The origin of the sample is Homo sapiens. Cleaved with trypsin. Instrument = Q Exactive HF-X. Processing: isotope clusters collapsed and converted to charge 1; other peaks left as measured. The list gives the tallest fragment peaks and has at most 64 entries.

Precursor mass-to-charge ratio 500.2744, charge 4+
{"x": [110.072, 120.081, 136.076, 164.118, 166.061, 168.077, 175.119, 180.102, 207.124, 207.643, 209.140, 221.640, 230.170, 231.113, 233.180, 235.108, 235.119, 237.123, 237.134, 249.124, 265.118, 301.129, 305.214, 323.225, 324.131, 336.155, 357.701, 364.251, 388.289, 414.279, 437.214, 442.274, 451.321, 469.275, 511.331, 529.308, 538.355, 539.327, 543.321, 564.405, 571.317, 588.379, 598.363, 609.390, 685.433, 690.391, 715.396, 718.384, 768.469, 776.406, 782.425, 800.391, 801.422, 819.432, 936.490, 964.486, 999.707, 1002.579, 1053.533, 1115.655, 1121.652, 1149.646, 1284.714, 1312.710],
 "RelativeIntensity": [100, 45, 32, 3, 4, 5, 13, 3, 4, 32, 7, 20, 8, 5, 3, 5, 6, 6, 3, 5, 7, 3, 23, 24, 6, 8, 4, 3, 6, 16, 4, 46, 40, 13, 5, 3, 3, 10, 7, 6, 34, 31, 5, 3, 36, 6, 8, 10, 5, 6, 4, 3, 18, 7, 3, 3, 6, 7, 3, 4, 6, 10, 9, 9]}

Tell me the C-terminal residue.
Lysine [K].

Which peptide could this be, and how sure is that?
[TMTpro]-HEFTYALM[Oxidation]PHK[TMTpro]
Probability correct: 99%

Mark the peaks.
110.07 = immonium H; 442.27 = b1; 120.08 = immonium F; 451.32 = y1; 685.43 = y3; 571.32 = b2; 136.08 = immonium Y; 588.38 = y2; 305.21 = tag ion; 221.64 = b1^2+; 801.42 = b4-H2O; 414.28 = a1; 718.38 = b3; 336.16 = internal TYA; 543.32 = a2; 819.43 = b4; 265.12 = internal TY; 237.12 = internal TY-CO; 690.39 = a3; 235.12 = internal PH; 231.11 = internal FT-H2O; 768.47 = y4-CH4SO; 249.12 = internal FT; 235.11 = internal YA; 1115.66 = y7-CH4SO; 207.12 = internal PH-CO; 357.70 = y9^4+; 964.49 = b5-H2O; 1053.53 = b6